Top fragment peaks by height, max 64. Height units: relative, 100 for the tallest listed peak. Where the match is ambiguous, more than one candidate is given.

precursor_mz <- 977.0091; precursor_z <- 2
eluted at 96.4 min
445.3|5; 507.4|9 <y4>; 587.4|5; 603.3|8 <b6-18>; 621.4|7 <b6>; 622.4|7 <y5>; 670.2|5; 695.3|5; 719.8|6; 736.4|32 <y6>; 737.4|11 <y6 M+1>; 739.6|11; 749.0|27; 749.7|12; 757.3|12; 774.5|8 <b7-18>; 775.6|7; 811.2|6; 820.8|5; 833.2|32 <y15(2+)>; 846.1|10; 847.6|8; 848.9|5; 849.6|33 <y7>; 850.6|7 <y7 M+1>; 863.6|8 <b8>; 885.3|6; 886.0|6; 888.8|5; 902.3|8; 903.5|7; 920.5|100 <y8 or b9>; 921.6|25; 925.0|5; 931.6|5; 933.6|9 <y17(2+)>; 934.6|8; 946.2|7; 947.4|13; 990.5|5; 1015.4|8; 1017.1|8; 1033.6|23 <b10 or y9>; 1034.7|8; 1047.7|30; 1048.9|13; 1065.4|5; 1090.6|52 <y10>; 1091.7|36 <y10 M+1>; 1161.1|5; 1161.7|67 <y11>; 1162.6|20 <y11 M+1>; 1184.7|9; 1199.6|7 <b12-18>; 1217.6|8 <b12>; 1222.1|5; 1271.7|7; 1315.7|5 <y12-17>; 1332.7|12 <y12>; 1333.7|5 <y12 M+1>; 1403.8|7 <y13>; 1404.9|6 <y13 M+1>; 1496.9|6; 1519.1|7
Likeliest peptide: SSIFDAK[+43.0058]AGIALNDNFVK
Posterior probability: 90%
Calculated monoisotopic mass: 1952.0003 Da; Precursor error: +1.7 ppm; Matched intensity: 60%

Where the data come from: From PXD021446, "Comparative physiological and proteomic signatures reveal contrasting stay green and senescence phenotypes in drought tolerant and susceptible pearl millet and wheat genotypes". Species in the dataset: Triticum aestivum and [Pennisetum] glaucum subsp. monodii. Sample conditions: extract: total protein, SDS-PAGE pre-fractionated, in-gel tryptic digest. The protease used was trypsin. Tandem mass spectra were obtained on LTQ Orbitrap Elite by means of CID fragmentation. Fragments were measured at unit resolution, so match them within 0.5 m/z.